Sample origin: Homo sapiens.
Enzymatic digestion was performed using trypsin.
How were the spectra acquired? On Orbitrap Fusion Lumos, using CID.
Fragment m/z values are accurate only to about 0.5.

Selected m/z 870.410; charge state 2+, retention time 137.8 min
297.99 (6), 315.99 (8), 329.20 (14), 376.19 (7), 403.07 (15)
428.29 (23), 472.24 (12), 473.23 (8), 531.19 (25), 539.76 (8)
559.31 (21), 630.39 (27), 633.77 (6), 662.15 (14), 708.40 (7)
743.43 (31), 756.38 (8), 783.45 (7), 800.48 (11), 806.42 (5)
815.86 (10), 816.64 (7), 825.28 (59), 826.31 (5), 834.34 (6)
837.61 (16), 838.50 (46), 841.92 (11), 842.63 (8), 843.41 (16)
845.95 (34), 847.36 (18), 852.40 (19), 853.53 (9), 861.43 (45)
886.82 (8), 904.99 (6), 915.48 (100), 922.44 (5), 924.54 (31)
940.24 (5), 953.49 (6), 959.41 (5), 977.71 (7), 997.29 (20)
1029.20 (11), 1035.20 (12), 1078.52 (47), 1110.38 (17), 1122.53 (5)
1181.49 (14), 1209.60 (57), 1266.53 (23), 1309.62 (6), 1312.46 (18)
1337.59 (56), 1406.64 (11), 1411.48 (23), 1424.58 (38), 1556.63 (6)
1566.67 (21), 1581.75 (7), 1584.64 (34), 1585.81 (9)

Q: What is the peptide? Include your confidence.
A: (+229.16)-VVMALGDYMGASC(+57.02)H, probability 99%

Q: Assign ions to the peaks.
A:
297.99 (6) y2-H2O, 315.99 (8) y2, 329.20 (14) b1, 376.19 (7) unassigned, 403.07 (15) y3
428.29 (23) b2, 472.24 (12) unassigned, 473.23 (8) unassigned, 531.19 (25) y5, 539.76 (8) unassigned
559.31 (21) b3, 630.39 (27) b4, 633.77 (6) unassigned, 662.15 (14) y6, 708.40 (7) unassigned
743.43 (31) b5, 756.38 (8) unassigned, 783.45 (7) b6-NH3, 800.48 (11) b6, 806.42 (5) unassigned
815.86 (10) unassigned, 816.64 (7) unassigned, 825.28 (59) y7, 826.31 (5) y7 13C, 834.34 (6) unassigned
837.61 (16) unassigned, 838.50 (46) unassigned, 841.92 (11) unassigned, 842.63 (8) unassigned, 843.41 (16) unassigned
845.95 (34) unassigned, 847.36 (18) unassigned, 852.40 (19) unassigned, 853.53 (9) unassigned, 861.43 (45) precursor-H2O++
886.82 (8) unassigned, 904.99 (6) unassigned, 915.48 (100) b7, 922.44 (5) unassigned, 924.54 (31) unassigned
940.24 (5) y8, 953.49 (6) unassigned, 959.41 (5) unassigned, 977.71 (7) unassigned, 997.29 (20) y9
1029.20 (11) unassigned, 1035.20 (12) unassigned, 1078.52 (47) b8, 1110.38 (17) y10, 1122.53 (5) unassigned
1181.49 (14) y11, 1209.60 (57) b9, 1266.53 (23) b10, 1309.62 (6) a11, 1312.46 (18) y12
1337.59 (56) b11, 1406.64 (11) b12-H2O, 1411.48 (23) y13, 1424.58 (38) b12, 1556.63 (6) a13
1566.67 (21) b13-H2O, 1581.75 (7) unassigned, 1584.64 (34) b13, 1585.81 (9) b13 13C

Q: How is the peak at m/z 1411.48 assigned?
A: The signal at m/z 1411.48 is annotated y13: the last 13 residues (VMALGDYMGASCH), charge 1+.